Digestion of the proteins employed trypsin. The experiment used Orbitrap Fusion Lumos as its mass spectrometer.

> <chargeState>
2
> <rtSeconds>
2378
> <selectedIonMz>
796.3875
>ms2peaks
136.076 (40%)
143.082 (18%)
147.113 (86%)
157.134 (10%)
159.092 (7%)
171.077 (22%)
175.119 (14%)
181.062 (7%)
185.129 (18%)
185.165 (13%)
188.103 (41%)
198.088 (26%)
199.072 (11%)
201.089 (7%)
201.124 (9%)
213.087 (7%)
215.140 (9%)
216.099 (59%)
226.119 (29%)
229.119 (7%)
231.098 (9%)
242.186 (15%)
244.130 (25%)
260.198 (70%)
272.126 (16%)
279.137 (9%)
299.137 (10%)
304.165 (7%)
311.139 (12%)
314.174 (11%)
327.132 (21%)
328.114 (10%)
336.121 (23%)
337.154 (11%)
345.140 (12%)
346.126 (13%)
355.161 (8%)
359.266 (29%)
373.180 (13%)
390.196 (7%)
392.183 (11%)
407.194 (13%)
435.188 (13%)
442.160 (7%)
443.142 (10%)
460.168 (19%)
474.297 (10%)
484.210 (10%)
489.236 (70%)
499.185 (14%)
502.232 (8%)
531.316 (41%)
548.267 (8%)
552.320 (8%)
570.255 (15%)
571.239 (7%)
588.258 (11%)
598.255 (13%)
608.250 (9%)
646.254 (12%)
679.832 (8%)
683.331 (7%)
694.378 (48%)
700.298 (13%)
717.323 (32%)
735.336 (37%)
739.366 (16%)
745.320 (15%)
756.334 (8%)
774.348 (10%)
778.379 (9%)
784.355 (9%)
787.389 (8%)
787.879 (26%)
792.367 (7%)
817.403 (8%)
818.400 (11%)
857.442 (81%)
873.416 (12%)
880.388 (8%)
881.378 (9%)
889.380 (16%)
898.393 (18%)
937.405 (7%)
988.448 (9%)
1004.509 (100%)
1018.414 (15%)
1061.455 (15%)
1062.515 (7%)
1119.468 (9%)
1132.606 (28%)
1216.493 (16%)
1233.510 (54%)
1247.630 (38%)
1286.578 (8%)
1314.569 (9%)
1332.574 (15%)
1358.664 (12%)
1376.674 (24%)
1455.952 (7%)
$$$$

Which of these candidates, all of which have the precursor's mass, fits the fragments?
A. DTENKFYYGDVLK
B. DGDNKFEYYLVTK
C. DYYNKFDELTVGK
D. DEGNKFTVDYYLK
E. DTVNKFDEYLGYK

Answer: A, DTENKFYYGDVLK. b and y ions with a match: 17 for A, 1 for B, 2 for C, 4 for D and 1 for E.

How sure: 99%
Explained peaks:
136.076 → immonium Y
147.113 → y1
199.072 → b2-H2O
213.087 → TE-H2O internal
231.098 → TE internal
242.186 → y2-H2O
260.198 → y2
272.126 → GDV internal
299.137 → YY-CO internal
311.139 → FY internal
327.132 → YY internal
328.114 → b3-H2O
336.121 → YGD internal
345.140 → TEN internal
346.126 → b3
359.266 → y3
435.188 → YGDV internal
442.160 → b4-H2O
443.142 → b4-NH3
460.168 → b4
474.297 → y4
499.185 → YYGD internal
531.316 → y5
570.255 → b5-H2O
571.239 → b5-NH3
588.258 → b5
608.250 → b10-H2O^2
679.832 → y11-NH3^2
694.378 → y6
717.323 → b6-H2O
735.336 → b6
787.389 → parent-H2O^2
787.879 → parent-NH3^2
857.442 → y7
880.388 → b7-H2O
881.378 → b7-NH3
898.393 → b7
1004.509 → y8
1061.455 → b8
1132.606 → y9
1216.493 → b10-NH3
1233.510 → b10
1314.569 → b11-H2O
1332.574 → b11
1358.664 → y11-NH3